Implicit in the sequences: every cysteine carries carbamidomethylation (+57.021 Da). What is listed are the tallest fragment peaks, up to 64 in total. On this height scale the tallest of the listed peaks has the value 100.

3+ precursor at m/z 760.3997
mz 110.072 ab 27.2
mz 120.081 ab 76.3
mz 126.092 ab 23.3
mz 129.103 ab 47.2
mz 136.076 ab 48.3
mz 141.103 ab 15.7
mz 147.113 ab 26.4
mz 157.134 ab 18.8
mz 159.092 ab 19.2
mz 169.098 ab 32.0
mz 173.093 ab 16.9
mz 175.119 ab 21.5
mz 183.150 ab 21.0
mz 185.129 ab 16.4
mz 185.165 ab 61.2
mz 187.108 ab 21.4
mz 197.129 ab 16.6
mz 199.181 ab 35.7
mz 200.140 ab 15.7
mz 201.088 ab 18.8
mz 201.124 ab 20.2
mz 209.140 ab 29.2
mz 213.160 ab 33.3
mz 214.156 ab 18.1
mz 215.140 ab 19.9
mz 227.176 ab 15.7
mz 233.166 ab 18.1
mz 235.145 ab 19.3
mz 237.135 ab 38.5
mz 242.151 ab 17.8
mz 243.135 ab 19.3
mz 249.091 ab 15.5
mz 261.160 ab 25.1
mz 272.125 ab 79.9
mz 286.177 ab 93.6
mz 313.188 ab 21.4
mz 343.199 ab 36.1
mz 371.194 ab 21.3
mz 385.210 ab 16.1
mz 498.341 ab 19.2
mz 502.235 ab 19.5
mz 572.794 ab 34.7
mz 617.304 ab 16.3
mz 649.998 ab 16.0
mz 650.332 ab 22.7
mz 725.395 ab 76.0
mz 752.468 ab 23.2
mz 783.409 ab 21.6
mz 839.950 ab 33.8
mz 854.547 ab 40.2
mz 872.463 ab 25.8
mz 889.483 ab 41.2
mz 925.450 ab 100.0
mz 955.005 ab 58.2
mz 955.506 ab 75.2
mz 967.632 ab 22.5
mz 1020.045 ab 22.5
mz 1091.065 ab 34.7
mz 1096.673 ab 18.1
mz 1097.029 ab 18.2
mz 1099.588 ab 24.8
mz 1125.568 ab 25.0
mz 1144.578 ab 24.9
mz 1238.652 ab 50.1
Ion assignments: 110.072 [immonium H], 120.081 [immonium F], 129.103 [a(2)+], 175.119 [y(1)+], 272.125 [b(3)+], 343.199 [a(4)+], 371.194 [b(4)+], 502.235 [b(5)+], 725.395 [y(6)+], 783.409 [y(13)++], 839.950 [y(14)++], 872.463 [y(7)+], 889.483 [y(15)++], 955.005 [y(16)++], 955.506 [y(16)++ 13C], 1099.588 [y(9)+]
Top candidate: VGDVMVITDHINLFPENPLR, fairly confident, 90%
PTMs: none
Cleavages seen: 9 of 19
Measured neutral mass: 2278.177 Da

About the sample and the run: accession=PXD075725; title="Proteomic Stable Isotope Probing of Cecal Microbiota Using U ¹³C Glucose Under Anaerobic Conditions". Sample conditions: organism: mouse cecal microbiota; treatment: 100% U-13C glucose labelling; medium: deoxygenated M9 medium with 0.3 g/L sodium thioglycolate; setting: anaerobic incubation. Enzyme: trypsin. Acquired on Orbitrap Fusion Lumos with HCD.